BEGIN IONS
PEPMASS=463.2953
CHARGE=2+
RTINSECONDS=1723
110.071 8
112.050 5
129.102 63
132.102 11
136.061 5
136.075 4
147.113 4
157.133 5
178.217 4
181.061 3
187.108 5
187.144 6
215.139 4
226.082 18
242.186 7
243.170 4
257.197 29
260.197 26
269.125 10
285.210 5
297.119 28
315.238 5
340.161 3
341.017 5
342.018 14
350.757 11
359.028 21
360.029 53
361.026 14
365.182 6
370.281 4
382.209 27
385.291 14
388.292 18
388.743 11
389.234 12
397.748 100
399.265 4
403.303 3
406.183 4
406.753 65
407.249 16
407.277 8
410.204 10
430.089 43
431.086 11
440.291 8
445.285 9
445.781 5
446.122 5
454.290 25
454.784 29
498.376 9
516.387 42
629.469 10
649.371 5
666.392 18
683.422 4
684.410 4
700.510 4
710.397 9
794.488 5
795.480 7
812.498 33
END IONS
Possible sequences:
1. (-17.03)-QNAIKKKL (confidence 65%)
2. (-17.03)-QNAIKKKI (confidence 30%)
Mass alone cannot separate the I and L versions.
Observed mass: 924.576 Da
Marked peaks (first sequence): y1 = 132.102, b2 = 226.082, y2-H2O = 242.186, y2-NH3 = 243.170, internal KK = 257.197, y2 = 260.197, a3 = 269.125, b3 = 297.119, y5++ = 315.238, y6++ = 350.757, y3-H2O = 370.281, a4 = 382.209, internal KKK = 385.291, y3 = 388.292, b7-H2O++ = 388.743, b7-NH3++ = 389.234, b7++ = 397.748, y7-NH3++ = 399.265, b4 = 410.204, p-H2O++ = 454.290, p-NH3++ = 454.784, y4-H2O = 498.376, y4 = 516.387, y5 = 629.469, b6-NH3 = 649.371, b6 = 666.392, y6 = 700.510, b7 = 794.488

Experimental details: The sample comes from Homo sapiens. Experimental condition: extract: HLA-I bound peptides (immunoprecipitation). Protease: none. Instrument: Orbitrap Fusion Lumos; fragmentation: HCD.